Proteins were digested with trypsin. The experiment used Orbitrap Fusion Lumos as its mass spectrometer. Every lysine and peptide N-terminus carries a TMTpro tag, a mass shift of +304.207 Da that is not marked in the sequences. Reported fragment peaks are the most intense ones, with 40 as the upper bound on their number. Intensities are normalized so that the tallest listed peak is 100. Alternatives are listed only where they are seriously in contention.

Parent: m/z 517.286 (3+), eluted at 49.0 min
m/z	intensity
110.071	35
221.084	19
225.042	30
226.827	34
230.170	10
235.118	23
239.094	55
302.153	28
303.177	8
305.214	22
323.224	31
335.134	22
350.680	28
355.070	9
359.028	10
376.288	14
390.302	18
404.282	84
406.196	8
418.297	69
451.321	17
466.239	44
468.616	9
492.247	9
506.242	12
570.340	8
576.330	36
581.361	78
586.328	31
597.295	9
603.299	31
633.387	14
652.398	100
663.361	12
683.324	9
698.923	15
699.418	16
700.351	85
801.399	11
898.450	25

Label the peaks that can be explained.
- y3 +GAR, 303.177
- y4 +Y, 466.239
- y5 +H, 603.299
- y5(2+), 302.153
- y6 +P, 700.351
- y6(2+), 350.680
- y7 +T, 801.399
- y8 +P, 898.450
- b1 +I, 418.297
- b2 +Y, 581.361
- b3 +A, 652.398
- y6-17, 683.324
- a1, 390.302
- int(PH), 235.118
- Imm-H, 110.071
- whole tag, 305.214

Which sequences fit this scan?
IYAPTPHYGAR
Chance of being right: 99%

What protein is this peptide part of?
Fibronectin type-III domain-containing protein (Bd3027, Q6MIW8), residues 607 to 617.

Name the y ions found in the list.
y3, y4, y5, y6, y7 and y8.